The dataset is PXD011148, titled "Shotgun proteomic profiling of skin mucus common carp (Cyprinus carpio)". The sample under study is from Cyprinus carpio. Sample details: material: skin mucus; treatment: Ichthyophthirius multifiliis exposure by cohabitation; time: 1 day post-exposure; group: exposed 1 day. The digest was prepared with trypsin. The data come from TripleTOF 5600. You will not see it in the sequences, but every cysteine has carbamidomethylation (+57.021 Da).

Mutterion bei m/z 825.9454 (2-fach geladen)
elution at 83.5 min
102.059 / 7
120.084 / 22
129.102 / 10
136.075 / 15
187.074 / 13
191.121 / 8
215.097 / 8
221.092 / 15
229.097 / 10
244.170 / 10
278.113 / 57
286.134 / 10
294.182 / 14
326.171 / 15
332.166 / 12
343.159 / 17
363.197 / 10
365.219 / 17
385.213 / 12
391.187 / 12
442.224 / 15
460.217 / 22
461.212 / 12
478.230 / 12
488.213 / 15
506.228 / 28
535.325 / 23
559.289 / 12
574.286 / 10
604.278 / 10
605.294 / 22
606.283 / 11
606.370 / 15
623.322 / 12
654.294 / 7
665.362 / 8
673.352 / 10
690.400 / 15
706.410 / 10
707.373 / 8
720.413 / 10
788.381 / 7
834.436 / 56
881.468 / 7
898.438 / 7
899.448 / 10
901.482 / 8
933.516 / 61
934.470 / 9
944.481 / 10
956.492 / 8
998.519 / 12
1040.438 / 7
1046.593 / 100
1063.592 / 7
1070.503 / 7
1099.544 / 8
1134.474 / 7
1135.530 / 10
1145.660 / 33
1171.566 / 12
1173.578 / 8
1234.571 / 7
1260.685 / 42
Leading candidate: YGGLDVLVNNAGIAFK
Confidence in the match: high
Formula: C76H119N19O22; Calculated monoisotopic mass: 1649.8777 Da; Matched intensity: 56%; Bonds covered: 13 of 15; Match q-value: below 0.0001; Residues whose order the peaks leave open: Y1-G2, F15-K16
Ions assigned: y2 = 294.182, y3 = 365.219, y5 = 535.325, y6 = 606.370, y7 = 720.413, y8 = 834.436, y9 = 933.516, y10 = 1046.593, y11 = 1145.660, y12 = 1260.685, b2 = 221.092, b3 = 278.113, b5 = 506.228, b6 = 605.294, b12 = 1173.578, y1-H2O = 129.102, b5-H2O = 488.213, b11-NH3 = 1099.544, a5 = 478.230, internal-GGLD = 343.159, imm(Y) = 136.075